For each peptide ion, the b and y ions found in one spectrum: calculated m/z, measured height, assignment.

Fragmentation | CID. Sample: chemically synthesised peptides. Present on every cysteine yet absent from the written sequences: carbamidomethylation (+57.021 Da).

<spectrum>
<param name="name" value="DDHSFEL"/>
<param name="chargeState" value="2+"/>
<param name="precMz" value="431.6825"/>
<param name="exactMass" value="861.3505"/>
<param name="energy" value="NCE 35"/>
<mz_values>132.1019 228.0797 231.0612 261.1445 366.1352 368.1201 374.1690 408.2129 455.1521 495.2449 602.2205 632.3038 731.2631 747.3308</mz_values>
<intensity_values>16 1 1 3 17 2 1 1 1 1 12 1 100 1</intensity_values>
<assignment>"y1+" "b4++" "b2+" "y2+" "b6++" "b3+" "y6++" "y3+" "b4+" "y4+" "b5+" "y5+" "b6+" "y6+"</assignment>
</spectrum>

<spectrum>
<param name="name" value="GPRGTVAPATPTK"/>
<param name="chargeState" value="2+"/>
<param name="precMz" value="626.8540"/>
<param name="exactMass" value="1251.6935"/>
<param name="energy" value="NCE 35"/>
<mz_values>248.1605 311.1826 320.1823 343.1976 345.2133 368.7086 404.2272 443.2556 446.2609 454.7511 469.2518 517.2980 549.8170 553.8013 568.3202 598.3433 614.3508 639.3573 685.3879 736.4100 784.4564 807.4471 885.5040 908.4948 942.5255 1005.5476 1106.5953</mz_values>
<intensity_values>6 3 1 1 67 1 2 1 13 2 2 3 3 4 9 3 30 43 6 4 3 19 1 100 7 1 7</intensity_values>
<assignment>"y2+" "b3+" "b7++" "y7++" "y3+" "b8++" "b9++" "y9++" "y4+" "b10++" "b5+" "y5+" "y11++" "b12++" "b6+" "y12++" "y6+" "b7+" "y7+" "b8+" "y8+" "b9+" "y9+" "b10+" "y10+" "b11+" "b12+"</assignment>
</spectrum>

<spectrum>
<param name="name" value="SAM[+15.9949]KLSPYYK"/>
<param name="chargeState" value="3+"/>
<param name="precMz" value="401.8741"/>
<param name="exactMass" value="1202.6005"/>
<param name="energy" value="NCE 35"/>
<mz_values>147.1128 159.0764 217.6070 237.1234 274.1490 285.6497 306.1118 310.1761 317.6651 329.1658 366.1915 385.7078 434.2068 449.7553 473.2395 523.2729 529.2548 547.2908 558.7916 570.2922 634.3229 657.3243 731.3756 770.4083 894.4390 898.5033</mz_values>
<intensity_values>1 15 1 1 5 85 2 5 31 16 2 2 4 8 10 100 4 6 13 81 17 10 1 2 1 1</intensity_values>
<assignment>"y1+" "b2+" "b4++" "y3++" "b5++" "y4++" "b3+" "y2+" "b6++" "y5++" "b7++" "y6++" "b4+" "y7++" "y3+" "y8++" "b9++" "b5+" "y9++" "y4+" "b6+" "y5+" "b7+" "y6+" "b8+" "y7+"</assignment>
</spectrum>

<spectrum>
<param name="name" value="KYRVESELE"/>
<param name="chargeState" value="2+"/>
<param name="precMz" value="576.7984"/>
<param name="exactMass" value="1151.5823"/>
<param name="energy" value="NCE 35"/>
<mz_values>261.1445 274.1712 292.1656 338.6925 382.2085 390.1871 431.2193 446.7298 448.2667 477.2191 503.2718 512.7509 547.3351 606.2617 676.3777 705.3301 763.4097 861.4312 892.4523 1005.5364 1024.4945</mz_values>
<intensity_values>10 1 1 1 2 1 1 16 4 3 100 5 3 1 16 1 2 4 23 14 14</intensity_values>
<assignment>"y2+" "b4++" "b2+" "b5++" "b6++" "y3+" "y7++" "b7++" "b3+" "y4+" "b8++" "y8++" "b4+" "y5+" "b5+" "y6+" "b6+" "y7+" "b7+" "b8+" "y8+"</assignment>
</spectrum>

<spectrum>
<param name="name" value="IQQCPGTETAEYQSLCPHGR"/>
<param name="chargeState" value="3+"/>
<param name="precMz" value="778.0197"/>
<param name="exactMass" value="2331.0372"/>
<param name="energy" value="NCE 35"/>
<mz_values>232.1404 233.6297 242.1499 313.6450 369.1993 370.1870 370.2085 413.7031 466.2521 530.2391 559.2640 623.7853 626.2827 627.2919 659.3038 684.3134 709.8277 739.3668 785.3610 824.8729 826.3988 853.3835 901.9100 914.4036 954.4574 981.9253 1015.4513 1045.9546 1079.4701 1086.4884 1117.5208 1215.5310 1246.5634 1317.6005 1418.6481 1506.6530 1593.6849 1706.7690</mz_values>
<intensity_values>1 1 7 1 1 10 10 1 12 13 2 1 9 4 2 2 4 3 1 1 5 6 92 1 5 64 2 100 1 1 2 3 1 1 1 1 1 1</intensity_values>
<assignment>"y2+" "y4++" "b2+" "y5++" "y3+" "y6++" "b3+" "y7++" "y4+" "b4+" "y9++" "y10++" "y5+" "b5+" "y11++" "b6+" "y12++" "y6+" "b7+" "y14++" "y7+" "y15++" "y16++" "b8+" "y8+" "y17++" "b9+" "y18++" "b19++" "b10+" "y9+" "b11+" "y10+" "y11+" "y12+" "b13+" "b14+" "b15+"</assignment>
</spectrum>

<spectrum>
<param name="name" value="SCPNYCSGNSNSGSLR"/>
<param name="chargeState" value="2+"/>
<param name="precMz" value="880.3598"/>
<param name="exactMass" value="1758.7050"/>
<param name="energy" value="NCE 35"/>
<mz_values>248.0699 288.2030 375.2350 432.2565 446.2176 459.1656 489.7336 519.2885 622.2290 633.3315 651.2806 720.3635 756.8284 782.2596 834.4064 836.8438 869.2916 891.4279 926.3131 978.4599 1040.3561 1138.4906 1241.4310 1301.5538 1328.4630 1385.4845 1415.5968 1512.6495 1585.6006</mz_values>
<intensity_values>1 1 3 1 1 1 1 5 5 2 2 7 100 3 6 9 2 5 1 7 1 12 1 5 1 1 1 4 2</intensity_values>
<assignment>"b2+" "y2+" "y3+" "y4+" "y9++" "b4+" "y10++" "y5+" "b5+" "y6+" "y12++" "y7+" "y14++" "b6+" "y8+" "y15++" "b7+" "y9+" "b8+" "y10+" "b9+" "y11+" "b11+" "y12+" "b12+" "b13+" "y13+" "y14+" "b15+"</assignment>
</spectrum>

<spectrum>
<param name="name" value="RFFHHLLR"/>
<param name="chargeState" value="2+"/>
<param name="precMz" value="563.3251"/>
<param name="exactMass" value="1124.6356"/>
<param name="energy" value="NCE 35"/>
<mz_values>175.1190 288.2030 294.6557 304.1768 338.2061 363.1852 401.2871 411.7403 419.7272 451.2452 476.2692 485.2745 538.3460 588.3041 675.4049 725.3630 822.4733 838.4471 951.5312 969.5417</mz_values>
<intensity_values>45 14 3 8 11 44 13 12 42 21 59 36 33 30 22 25 29 26 100 55</intensity_values>
<assignment>"y1+" "y2+" "b4++" "b2+" "y5++" "b5++" "y3+" "y6++" "b6++" "b3+" "b7++" "y7++" "y4+" "b4+" "y5+" "b5+" "y6+" "b6+" "b7+" "y7+"</assignment>
</spectrum>

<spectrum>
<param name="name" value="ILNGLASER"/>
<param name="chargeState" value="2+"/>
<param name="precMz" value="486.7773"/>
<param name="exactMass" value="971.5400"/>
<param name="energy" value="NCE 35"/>
<mz_values>175.1190 227.1754 231.6190 288.1610 304.1616 316.6718 341.2183 373.6932 391.1936 398.2398 430.2352 462.2307 511.3239 575.3148 582.3610 632.3362 669.3930 746.3792 798.4356 859.4632</mz_values>
<intensity_values>2 25 1 1 3 1 8 7 15 8 8 35 9 7 5 21 1 100 2 6</intensity_values>
<assignment>"y1+" "b2+" "y4++" "y5++" "y2+" "y6++" "b3+" "y7++" "y3+" "b4+" "y8++" "y4+" "b5+" "y5+" "b6+" "y6+" "b7+" "y7+" "b8+" "y8+"</assignment>
</spectrum>

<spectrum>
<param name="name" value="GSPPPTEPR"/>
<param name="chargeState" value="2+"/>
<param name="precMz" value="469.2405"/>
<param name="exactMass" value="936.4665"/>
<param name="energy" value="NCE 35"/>
<mz_values>145.0608 175.1190 242.1135 251.6346 272.1717 339.1663 397.2138 401.2143 436.2191 440.7298 537.2667 599.3148 666.3093 696.3675 763.3621 793.4203 880.4523</mz_values>
<intensity_values>1 1 1 1 1 1 100 1 1 1 1 1 1 3 1 1 1</intensity_values>
<assignment>"b2+" "y1+" "b3+" "y4++" "y2+" "b4+" "y7++" "y3+" "b5+" "y8++" "b6+" "y5+" "b7+" "y6+" "b8+" "y7+" "y8+"</assignment>
</spectrum>

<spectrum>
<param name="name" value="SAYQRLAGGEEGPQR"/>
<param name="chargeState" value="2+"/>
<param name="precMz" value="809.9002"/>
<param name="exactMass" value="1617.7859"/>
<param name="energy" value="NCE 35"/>
<mz_values>303.1775 322.1397 400.2303 415.1936 424.2247 450.1983 457.2518 507.2542 517.2567 585.3047 586.2944 606.2994 610.2888 649.3340 658.8151 715.3369 719.3835 722.8444 730.8657 766.3842 772.3584 790.4206 829.3799 847.4421 900.4170 904.4636 1013.5010 1033.5061 1162.5487 1169.6022 1219.5702 1297.6608 1316.6229 1444.6815</mz_values>
<intensity_values>1 2 5 1 1 2 97 1 1 7 40 19 1 4 2 3 8 5 9 4 12 19 35 7 33 8 39 57 100 1 16 1 1 15</intensity_values>
<assignment>"y2+" "b3+" "y3+" "y8++" "b8++" "b4+" "y4+" "y10++" "b10++" "y11++" "y5+" "b5+" "b12++" "y12++" "b13++" "y6+" "b6+" "b14++" "y13++" "y14++" "y7+" "b7+" "y8+" "b8+" "y9+" "b9+" "y10+" "b10+" "b11+" "y11+" "b12+" "y12+" "b13+" "b14+"</assignment>
</spectrum>

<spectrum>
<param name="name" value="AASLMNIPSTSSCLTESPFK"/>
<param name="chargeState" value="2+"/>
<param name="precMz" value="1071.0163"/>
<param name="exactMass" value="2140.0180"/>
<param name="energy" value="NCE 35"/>
<mz_values>343.1976 391.2340 474.2381 478.2660 578.2712 588.2810 607.3086 628.7950 672.3110 701.3651 708.3563 777.3795 798.4178 821.4404 834.4009 885.4499 899.9211 956.4632 981.4710 986.4976 1035.4977 1155.5350 1160.5616 1256.5828 1320.5923 1343.6147 1433.6763 1440.6675 1534.7240 1553.7516 1663.7666 1667.7946 1750.7986 1798.8350 1911.9191 1994.9198</mz_values>
<intensity_values>1 2 1 2 1 2 1 1 1 13 2 1 2 1 1 1 1 2 3 3 3 4 2 3 1 2 2 100 1 6 1 4 1 1 1 1</intensity_values>
<assignment>"b4+" "y3+" "b5+" "y4+" "y10++" "b6+" "y5+" "y11++" "y12++" "b7+" "y6+" "y14++" "b8+" "y7+" "y15++" "b9+" "y16++" "y17++" "y8+" "b10+" "y19++" "y10+" "b12+" "y11+" "b13+" "y12+" "b14+" "y13+" "b15+" "y14+" "b16+" "y15+" "b17+" "y16+" "y17+" "b19+"</assignment>
</spectrum>